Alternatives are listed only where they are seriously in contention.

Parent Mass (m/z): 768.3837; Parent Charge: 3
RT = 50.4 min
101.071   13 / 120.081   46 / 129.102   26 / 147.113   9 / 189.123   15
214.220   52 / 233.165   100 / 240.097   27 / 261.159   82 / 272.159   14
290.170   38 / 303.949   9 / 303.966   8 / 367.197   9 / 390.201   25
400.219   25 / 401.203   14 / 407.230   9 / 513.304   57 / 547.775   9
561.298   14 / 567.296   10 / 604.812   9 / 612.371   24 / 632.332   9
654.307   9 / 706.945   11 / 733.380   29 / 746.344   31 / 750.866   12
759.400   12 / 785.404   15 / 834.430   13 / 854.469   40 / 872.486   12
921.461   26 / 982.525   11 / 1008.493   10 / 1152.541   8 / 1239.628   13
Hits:
1. LPVSVDSSPPTAGSSSTTASNVNK (fairly high)
Molecular formula: C95H159N27O39; Monoisotopic mass: 2302.1288 Da; Precursor error: +0.2 ppm; Intensity explained: 23%; Backbone bonds with an ion: 9 of 23; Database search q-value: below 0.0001; Residues whose order the peaks leave open: L1-S8, P9-A12, G13-S14, S20-N23
Matched peaks: [(129.102, "y1-H2O"), (147.113, "y1"), (367.197, "y7²⁺"), (401.203, "internal VSVD"), (561.298, "y5"), (632.332, "y6"), (654.307, "y14-NH3²⁺"), (733.380, "y7"), (750.866, "y16-H2O²⁺"), (785.404, "b8"), (834.430, "y8"), (921.461, "y9"), (1008.493, "y10"), (1152.541, "y12")]

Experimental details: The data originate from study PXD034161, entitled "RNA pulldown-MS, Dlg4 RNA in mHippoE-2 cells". organism=Mus musculus. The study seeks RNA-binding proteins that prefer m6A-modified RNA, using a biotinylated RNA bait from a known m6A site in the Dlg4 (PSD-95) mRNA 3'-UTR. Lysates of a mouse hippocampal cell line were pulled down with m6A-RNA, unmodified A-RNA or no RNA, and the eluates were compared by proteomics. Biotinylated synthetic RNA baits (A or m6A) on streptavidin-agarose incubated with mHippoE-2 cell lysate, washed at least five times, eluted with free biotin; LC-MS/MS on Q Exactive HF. Experimental condition: strain: mHippoE-2; material: hippocampal cell line lysate; extract: RNA pulldown, streptavidin-agarose, biotin elution. Digestion of the proteins employed trypsin. Data acquired on Q Exactive HF.